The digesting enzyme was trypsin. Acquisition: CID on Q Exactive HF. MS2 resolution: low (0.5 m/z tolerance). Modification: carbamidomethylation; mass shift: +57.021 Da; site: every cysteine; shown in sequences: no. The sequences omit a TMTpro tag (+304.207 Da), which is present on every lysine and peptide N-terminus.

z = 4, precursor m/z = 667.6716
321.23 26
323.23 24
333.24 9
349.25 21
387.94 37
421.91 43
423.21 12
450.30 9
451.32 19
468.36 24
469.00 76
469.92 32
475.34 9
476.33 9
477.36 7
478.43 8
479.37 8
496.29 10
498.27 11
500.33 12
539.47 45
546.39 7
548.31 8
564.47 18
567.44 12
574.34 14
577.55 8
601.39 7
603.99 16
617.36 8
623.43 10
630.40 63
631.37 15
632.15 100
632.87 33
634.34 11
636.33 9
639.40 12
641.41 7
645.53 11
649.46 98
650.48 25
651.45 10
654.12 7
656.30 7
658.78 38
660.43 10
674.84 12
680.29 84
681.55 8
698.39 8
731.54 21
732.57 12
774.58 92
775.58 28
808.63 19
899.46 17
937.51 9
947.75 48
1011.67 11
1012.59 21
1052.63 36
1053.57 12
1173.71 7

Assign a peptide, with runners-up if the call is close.
DPLPPLDPQAIKPILK, probability 99%

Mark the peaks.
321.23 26 none
323.23 24 none
333.24 9 none
349.25 21 none
387.94 37 y4++
421.91 43 none
423.21 12 none
450.30 9 none
451.32 19 y1
468.36 24 none
469.00 76 none
469.92 32 none
475.34 9 none
476.33 9 none
477.36 7 none
478.43 8 none
479.37 8 none
496.29 10 none
498.27 11 none
500.33 12 none
539.47 45 y9+++
546.39 7 y2-H2O
548.31 8 none
564.47 18 y2
567.44 12 none
574.34 14 none
577.55 8 none
601.39 7 none
603.99 16 y5++
617.36 8 none
623.43 10 none
630.40 63 b3
631.37 15 b3 M+1
632.15 100 none
632.87 33 none
634.34 11 none
636.33 9 none
639.40 12 b9++
641.41 7 none
645.53 11 none
649.46 98 none
650.48 25 none
651.45 10 none
654.12 7 none
656.30 7 none
658.78 38 none
660.43 10 y3-NH3 or y6++
674.84 12 b10++
680.29 84 y13+++
681.55 8 none
698.39 8 none
731.54 21 b11++
732.57 12 none
774.58 92 y4
775.58 28 y4 M+1
808.63 19 y9++
899.46 17 none
937.51 9 b6
947.75 48 b12++
1011.67 11 none
1012.59 21 none
1052.63 36 b7 or b14++
1053.57 12 none
1173.71 7 none

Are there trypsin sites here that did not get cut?
Zero missed sites.

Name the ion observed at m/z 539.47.
m/z 539.47 corresponds to y9+++, i.e. the last 9 residues (PQAIKPILK), charge 3+.

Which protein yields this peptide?
Stalled ribosome sensor GCN1 (GCN1, Q92616), residues 2580 to 2595.

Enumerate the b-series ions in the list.
b3, b6, b9, b10, b11 and b12.